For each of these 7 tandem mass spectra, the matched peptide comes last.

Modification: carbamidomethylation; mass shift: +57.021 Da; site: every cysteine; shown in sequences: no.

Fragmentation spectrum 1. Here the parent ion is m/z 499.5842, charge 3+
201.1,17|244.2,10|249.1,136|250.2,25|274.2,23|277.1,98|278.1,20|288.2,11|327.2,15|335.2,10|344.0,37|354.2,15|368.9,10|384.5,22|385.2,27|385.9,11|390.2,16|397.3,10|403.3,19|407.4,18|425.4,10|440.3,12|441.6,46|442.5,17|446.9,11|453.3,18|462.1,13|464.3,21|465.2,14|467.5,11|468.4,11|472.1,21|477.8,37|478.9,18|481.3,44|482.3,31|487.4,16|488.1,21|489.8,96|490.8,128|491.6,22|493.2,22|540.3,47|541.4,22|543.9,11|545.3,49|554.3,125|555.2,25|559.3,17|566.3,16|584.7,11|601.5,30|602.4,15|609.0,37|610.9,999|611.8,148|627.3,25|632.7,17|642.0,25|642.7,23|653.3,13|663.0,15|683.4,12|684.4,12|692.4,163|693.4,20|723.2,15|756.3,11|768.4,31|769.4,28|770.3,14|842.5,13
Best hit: LYIEQYQSHTSK, probability 99%
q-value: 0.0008; Precursor neutral mass: 1495.731 Da
Interpreted peaks:
249.1	a2
277.1	b2
489.8	y8(2+)
554.3	y9(2+)
610.9	y10(2+)
692.4	y11(2+)

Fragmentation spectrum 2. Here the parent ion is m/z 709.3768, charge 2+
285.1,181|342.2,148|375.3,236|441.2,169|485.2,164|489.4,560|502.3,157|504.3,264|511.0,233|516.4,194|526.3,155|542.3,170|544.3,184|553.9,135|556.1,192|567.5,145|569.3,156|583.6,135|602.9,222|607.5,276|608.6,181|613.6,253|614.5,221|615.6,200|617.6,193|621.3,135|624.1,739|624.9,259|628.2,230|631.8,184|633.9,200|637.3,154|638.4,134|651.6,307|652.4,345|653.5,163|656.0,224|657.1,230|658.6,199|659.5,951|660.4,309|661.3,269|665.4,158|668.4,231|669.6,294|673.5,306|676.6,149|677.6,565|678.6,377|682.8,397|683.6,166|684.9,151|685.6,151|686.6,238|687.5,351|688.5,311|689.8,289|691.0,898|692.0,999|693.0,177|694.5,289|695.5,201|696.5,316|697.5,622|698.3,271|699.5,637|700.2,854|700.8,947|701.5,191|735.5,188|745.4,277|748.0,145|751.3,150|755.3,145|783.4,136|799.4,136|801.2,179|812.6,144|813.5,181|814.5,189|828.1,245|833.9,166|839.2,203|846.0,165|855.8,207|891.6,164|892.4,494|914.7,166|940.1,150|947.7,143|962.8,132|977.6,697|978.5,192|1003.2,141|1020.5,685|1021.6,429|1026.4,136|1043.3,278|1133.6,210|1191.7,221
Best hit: VANIQM[Oxidation]QLESLR, probability 99%
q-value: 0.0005; Precursor neutral mass: 1416.739 Da
Interpreted peaks:
285.1	b3
375.3	y3
504.3	y4
511.0	y8(2+)
526.3	b5
567.5	y9(2+)
673.5	b6
700.8	precursor-18(2+)
745.4	y6
783.4	b7-18
892.4	y7
1020.5	y8
1021.6	y8 M+1
1026.4	b9-17
1133.6	y9

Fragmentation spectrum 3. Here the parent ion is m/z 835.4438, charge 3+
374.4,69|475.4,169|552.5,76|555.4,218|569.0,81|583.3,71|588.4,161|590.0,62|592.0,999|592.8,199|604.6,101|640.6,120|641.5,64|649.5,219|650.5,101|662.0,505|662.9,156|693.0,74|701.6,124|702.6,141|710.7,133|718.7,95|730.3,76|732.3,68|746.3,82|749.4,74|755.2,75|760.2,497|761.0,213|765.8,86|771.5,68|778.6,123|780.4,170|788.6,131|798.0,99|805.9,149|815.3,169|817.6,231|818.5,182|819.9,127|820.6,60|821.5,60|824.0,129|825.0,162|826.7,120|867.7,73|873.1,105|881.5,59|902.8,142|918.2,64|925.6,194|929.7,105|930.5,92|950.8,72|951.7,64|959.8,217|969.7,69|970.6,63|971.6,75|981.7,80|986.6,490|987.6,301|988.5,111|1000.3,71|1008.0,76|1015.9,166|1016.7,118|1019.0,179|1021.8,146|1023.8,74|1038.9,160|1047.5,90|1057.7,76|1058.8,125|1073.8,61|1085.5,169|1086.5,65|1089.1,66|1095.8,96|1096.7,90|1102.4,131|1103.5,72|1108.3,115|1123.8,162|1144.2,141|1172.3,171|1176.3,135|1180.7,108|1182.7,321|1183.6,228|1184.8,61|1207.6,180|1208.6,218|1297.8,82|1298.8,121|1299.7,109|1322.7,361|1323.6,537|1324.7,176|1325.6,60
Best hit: GPFENLLDHLADPVGNNLLTNLK, probability 99%
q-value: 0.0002; Precursor neutral mass: 2503.310 Da
Interpreted peaks:
374.4	y3
475.4	y4
569.0	b10(2+)
588.4	y5
592.0	y11(2+)
604.6	b11(2+)
649.5	y12(2+)
662.0	b12(2+)
701.6	y6 or b13-18(2+)
710.7	b13(2+)
760.2	b14(2+)
771.5	b7
788.6	b15(2+)
815.3	y7
867.7	y16(2+)
902.8	b17(2+)
929.7	y8
971.6	y18-18(2+)
986.6	y9
987.6	y9 M+1
1015.9	b19(2+)
1085.5	y10
1086.5	y10 M+1
1102.4	y20(2+)
1182.7	y11
1183.6	y11 M+1
1207.6	b11
1297.8	y12
1322.7	b12

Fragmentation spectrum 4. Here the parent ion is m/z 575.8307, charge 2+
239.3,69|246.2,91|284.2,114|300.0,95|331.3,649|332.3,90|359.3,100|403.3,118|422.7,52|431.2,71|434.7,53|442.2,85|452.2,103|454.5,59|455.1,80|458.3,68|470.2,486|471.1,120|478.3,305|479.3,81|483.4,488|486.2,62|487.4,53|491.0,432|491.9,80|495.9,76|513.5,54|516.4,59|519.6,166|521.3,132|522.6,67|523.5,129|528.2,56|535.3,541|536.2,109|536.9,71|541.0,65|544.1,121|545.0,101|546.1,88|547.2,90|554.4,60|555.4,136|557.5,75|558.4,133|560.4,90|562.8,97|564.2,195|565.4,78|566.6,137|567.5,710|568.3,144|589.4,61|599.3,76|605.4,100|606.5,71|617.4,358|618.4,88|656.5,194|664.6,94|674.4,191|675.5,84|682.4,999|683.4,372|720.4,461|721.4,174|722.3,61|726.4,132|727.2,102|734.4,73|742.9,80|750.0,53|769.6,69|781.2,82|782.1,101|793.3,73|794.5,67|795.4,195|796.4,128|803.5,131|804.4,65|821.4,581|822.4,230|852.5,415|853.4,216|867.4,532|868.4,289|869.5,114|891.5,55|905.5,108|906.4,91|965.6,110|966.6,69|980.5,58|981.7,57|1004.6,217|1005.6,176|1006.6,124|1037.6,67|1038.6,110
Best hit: LGLFDM[Oxidation]VLVK, probability 99%
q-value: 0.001; Precursor neutral mass: 1149.647 Da
Interpreted peaks:
246.2	y2
284.2	b3
359.3	y3
403.3	a4
431.2	b4
458.3	y4
491.0	y8(2+)
519.6	y9(2+)
528.2	b5-18
605.4	y5
720.4	y6
721.4	y6 M+1
867.4	y7
868.4	y7 M+1
905.5	b8
980.5	y8
1004.6	b9
1005.6	b9 M+1
1037.6	y9

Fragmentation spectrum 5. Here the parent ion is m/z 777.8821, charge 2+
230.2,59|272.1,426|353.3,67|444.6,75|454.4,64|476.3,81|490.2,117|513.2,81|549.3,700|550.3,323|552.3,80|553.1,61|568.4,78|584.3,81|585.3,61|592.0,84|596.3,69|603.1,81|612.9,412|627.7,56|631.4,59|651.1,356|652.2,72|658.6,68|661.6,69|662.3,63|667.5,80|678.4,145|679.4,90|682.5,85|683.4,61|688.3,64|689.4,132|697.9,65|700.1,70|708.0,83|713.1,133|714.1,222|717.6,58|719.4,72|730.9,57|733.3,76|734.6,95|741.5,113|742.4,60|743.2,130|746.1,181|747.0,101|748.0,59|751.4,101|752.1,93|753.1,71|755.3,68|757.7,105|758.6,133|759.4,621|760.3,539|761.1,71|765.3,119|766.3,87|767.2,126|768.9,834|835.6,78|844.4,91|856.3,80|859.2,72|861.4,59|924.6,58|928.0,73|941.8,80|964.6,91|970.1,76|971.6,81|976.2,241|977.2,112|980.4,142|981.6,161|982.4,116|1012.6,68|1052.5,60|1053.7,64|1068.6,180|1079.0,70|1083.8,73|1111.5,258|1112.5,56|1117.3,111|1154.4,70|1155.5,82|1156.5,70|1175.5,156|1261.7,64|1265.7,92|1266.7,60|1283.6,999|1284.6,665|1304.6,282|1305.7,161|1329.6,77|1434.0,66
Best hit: HLETETMVAVGDPR, probability 99%
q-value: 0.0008; Precursor neutral mass: 1553.750 Da
Interpreted peaks:
272.1	y2
596.3	y6-18
768.9	precursor-18(2+)
844.4	y8
1111.5	b10
1112.5	b10 M+1
1175.5	y11
1283.6	b12
1284.6	b12 M+1
1304.6	y12
1305.7	y12 M+1

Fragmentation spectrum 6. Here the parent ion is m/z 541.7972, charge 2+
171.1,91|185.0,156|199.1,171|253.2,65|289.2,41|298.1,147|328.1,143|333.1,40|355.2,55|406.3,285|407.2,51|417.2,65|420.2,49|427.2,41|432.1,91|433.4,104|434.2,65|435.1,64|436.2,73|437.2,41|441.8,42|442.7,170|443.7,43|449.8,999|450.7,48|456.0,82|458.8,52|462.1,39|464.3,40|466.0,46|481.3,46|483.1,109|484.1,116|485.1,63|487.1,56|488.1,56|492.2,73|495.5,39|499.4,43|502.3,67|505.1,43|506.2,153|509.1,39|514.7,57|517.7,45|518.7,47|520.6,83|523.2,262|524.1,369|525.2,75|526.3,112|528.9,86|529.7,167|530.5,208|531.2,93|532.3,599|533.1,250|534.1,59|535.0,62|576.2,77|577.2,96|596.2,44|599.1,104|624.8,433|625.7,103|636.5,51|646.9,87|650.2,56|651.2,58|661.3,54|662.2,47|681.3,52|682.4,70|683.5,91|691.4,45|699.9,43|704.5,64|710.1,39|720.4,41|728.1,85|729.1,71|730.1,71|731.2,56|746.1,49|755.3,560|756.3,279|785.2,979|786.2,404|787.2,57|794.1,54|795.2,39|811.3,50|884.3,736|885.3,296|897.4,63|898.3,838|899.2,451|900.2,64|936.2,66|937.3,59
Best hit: ALIGEYFAAK, probability 99%
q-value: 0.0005; Precursor neutral mass: 1081.580 Da
Interpreted peaks:
185.0	b2
289.2	y3
298.1	b3
355.2	b4
436.2	y4
449.8	y8(2+)
484.1	b5
506.2	y9(2+)
532.3	precursor-18(2+)
599.1	y5
728.1	y6
785.2	y7
786.2	y7 M+1
898.3	y8
899.2	y8 M+1

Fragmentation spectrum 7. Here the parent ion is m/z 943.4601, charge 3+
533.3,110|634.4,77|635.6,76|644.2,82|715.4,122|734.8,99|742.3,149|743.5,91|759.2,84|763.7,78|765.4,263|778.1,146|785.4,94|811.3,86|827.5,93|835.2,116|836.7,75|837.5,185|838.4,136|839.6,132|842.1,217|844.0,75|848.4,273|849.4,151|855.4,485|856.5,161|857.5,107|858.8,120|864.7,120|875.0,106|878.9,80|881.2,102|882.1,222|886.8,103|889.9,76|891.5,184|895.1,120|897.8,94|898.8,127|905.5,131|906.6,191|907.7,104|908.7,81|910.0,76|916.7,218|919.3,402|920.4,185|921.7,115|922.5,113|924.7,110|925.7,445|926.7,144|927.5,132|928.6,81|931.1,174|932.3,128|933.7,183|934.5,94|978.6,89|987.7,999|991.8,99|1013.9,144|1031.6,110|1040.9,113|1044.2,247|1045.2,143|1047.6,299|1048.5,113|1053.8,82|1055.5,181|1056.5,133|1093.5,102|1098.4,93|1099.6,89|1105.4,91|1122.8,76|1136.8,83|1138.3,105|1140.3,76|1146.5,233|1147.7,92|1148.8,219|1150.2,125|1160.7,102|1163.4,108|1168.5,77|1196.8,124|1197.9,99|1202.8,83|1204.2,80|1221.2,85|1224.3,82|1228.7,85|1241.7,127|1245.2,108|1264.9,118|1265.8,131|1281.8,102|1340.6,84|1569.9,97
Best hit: DLAAGSNILPADGNMEIVQADVTEGAEK, probability 90%
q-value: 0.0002; Precursor neutral mass: 2827.358 Da
Interpreted peaks:
533.3	y5
634.4	y6
742.3	b8
743.5	b8 M+1
785.4	b16(2+)
827.5	a9
842.1	b17(2+)
848.4	y8
849.4	y8 M+1
855.4	b9
856.5	b9 M+1
891.5	b18(2+)
919.3	y9
920.4	y9 M+1
987.7	y19(2+)
1044.2	y20(2+)
1047.6	y10
1146.5	y11
1148.8	b23(2+) or y22-18(2+)
1204.2	b24-18(2+)
1241.7	b25(2+) or y12-18

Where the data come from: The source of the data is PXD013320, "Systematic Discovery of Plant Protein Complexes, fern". The sample material stems from Ceratopteris richardii. The digesting enzyme was trypsin. The instrument in this experiment was Orbitrap Fusion. Fragments were measured at unit resolution, so match them within 0.5 m/z.